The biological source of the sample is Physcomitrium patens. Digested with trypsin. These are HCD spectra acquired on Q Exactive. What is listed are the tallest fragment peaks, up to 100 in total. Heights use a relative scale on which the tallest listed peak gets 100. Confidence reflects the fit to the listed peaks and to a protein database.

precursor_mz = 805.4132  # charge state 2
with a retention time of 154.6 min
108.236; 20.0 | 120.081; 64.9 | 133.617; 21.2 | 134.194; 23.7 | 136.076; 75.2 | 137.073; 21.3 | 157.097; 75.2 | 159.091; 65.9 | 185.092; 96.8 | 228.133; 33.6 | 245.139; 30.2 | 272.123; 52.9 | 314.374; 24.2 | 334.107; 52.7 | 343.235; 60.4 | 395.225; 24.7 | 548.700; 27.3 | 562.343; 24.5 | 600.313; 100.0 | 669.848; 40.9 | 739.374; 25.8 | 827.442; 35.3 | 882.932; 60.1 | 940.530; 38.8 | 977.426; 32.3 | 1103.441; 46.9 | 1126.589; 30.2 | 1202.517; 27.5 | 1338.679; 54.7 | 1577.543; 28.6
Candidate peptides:
* SPSPDWLNLPC[Carbamidomethyl]PVK	90%
Monoisotopic mass: 1608.7970 Da | Precursor mass error: +9.2 ppm | Explained intensity: 54% | Bond coverage: 7 of 13 | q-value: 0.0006 | Protein: Uncharacterized protein (LOC112275033, A9TY07) | Protein's organism: Physcomitrium patens | Precursor neutral mass: 1608.812 Da | Order not fixed by the main ion series: S1-P2, P4-D5, N8-L9, P10-C11, P12-K14
Ion assignments:
m/z 157.097: a2
m/z 159.091: imm(W)
m/z 185.092: b2
m/z 228.133: internal LN
m/z 272.123: b3
m/z 343.235: y3
m/z 600.313: y5
m/z 669.848: y11^2
m/z 739.374: internal PDWLNL
m/z 827.442: y7
m/z 940.530: y8
m/z 1126.589: y9
m/z 1338.679: y11